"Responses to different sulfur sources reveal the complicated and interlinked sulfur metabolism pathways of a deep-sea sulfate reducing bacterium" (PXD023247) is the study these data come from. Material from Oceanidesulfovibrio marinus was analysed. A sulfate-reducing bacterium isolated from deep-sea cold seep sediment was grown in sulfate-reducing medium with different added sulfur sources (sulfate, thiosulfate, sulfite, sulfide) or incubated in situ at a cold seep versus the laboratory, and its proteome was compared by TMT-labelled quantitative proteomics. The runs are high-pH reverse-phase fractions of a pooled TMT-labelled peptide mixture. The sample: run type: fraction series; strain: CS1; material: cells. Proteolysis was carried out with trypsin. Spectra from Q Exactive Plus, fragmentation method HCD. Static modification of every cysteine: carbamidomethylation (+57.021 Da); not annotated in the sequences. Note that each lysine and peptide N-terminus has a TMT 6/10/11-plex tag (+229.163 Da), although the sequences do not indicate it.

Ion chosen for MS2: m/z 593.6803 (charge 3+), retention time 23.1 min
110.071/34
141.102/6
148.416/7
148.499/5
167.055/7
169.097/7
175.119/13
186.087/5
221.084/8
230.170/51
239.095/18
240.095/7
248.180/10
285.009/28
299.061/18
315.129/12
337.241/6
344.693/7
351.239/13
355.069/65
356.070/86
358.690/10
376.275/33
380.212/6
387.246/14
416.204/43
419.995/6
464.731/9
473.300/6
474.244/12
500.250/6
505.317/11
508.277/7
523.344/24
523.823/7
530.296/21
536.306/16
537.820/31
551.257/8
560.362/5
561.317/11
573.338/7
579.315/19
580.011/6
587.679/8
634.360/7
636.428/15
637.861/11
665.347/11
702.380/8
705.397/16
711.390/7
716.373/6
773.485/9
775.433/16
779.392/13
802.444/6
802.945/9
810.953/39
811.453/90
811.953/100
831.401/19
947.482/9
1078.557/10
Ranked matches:
  GGKPFEAEEK: probable, 90%
Monoisotopic mass: 1778.0183 Da | Intensity explained: 19% | Cleavages seen: 6 of 9 | Neutral mass: 1778.019 Da | Order not fixed by the main ion series: G1-K3, P4-F5
Ion assignments: 376.275 y1; 505.317 y2; 634.360 y3; 705.397 y4; 1078.557 y7; 351.239 b3(2+); 473.300 b5(2+); 537.820 b6(2+); 573.338 b7(2+); 637.861 b8(2+); 702.380 b9(2+); 587.679 precursor-18(3+); 230.170 tag ion
Probably mixed in: FMAHDPANECK/3 at m/z 593.30, with 508.277 b2; 536.306 y2; 579.315 b3; 665.347 y3; 716.373 b4; 779.392 y4; 831.401 b5; 947.482 y6